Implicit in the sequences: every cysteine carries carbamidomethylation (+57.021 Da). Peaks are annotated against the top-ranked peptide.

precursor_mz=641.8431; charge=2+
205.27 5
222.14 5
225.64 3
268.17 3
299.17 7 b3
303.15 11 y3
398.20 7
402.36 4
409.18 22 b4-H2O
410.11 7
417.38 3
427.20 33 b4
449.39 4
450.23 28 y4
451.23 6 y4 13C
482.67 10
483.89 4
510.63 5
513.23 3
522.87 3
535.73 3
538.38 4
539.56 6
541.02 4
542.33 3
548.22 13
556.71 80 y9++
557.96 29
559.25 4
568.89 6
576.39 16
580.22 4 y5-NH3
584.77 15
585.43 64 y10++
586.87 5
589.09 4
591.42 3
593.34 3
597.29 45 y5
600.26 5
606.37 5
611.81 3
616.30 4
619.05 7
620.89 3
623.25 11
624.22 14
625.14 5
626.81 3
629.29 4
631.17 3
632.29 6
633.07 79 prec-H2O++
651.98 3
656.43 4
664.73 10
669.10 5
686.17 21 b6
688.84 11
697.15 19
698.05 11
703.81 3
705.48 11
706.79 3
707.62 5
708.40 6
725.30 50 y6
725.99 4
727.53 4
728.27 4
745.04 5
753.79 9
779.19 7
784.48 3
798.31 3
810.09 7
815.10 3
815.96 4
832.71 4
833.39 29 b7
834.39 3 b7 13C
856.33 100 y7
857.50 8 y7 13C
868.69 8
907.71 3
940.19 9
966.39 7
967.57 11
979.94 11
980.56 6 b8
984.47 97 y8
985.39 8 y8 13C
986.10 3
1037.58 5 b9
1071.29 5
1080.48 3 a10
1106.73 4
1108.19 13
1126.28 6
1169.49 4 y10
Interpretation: IGKQMQFFGAR
Reliability: very high, 99%
Mods: none | Formula: C58H91N17O14S | Monoisotopic mass: 1281.6652 Da | Precursor mass error: +5.0 ppm | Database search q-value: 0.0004 | Species: Trichococcus patagoniensis | Neutral mass: 1281.672 Da

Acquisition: Sample organism: Trichococcus patagoniensis. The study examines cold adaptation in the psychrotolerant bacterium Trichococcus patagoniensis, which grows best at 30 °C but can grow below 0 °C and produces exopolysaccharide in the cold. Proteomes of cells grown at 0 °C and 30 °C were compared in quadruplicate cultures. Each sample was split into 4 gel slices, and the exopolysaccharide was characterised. Recorded for this sample: strain: DSM 18806T; material: cells; treatment: growth at 0 °C; extract: French press lysate, in-gel tryptic digest; fraction: gel slice b. The protease here was trypsin. These are CID spectra acquired on LTQ Orbitrap. Fragment tolerance: 0.5 m/z.